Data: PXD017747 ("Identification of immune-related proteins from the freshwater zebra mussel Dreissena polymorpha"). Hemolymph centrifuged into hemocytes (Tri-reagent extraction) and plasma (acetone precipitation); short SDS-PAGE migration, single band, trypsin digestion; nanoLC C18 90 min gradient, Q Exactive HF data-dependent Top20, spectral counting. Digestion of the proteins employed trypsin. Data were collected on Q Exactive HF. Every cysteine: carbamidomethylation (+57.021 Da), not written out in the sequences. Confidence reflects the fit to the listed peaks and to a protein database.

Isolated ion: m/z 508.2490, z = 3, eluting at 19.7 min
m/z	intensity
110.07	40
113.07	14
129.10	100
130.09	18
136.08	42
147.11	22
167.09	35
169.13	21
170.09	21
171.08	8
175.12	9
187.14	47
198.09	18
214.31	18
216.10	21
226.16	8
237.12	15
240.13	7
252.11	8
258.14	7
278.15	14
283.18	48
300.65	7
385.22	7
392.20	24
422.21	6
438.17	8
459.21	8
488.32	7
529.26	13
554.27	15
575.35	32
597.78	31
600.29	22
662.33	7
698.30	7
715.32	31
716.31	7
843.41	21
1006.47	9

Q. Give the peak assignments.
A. y1 +K 147.11; y2 +M 278.15; y3 +N 392.20; y4 +H 529.26; y5 +A 600.29; y5 2+ 300.65; y6 +D 715.32; y7 +K 843.41; y7 2+ 422.21; y9 2+ +TY 554.27; y10 2+ +S 597.78; b3 +GGT 216.10; y1-H2O 129.10; y1-NH3 130.09; y6-NH3 698.30; b3-H2O 198.09; internal-HN 252.11; internal-DAHN 438.17; imm H 110.07; imm Y 136.08

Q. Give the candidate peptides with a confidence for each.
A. {"GGTISTYKDAHNMK": "near certain, 99%"}

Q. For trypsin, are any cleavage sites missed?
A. Missed sites: 1, after K8.

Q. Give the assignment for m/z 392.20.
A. m/z 392.20, ion y3, the last 3 residues (NMK), charge 1+.

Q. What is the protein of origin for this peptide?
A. Tr-type G domain-containing protein (DPMN_107685, A0A9D4K7C8), residues 476 to 489.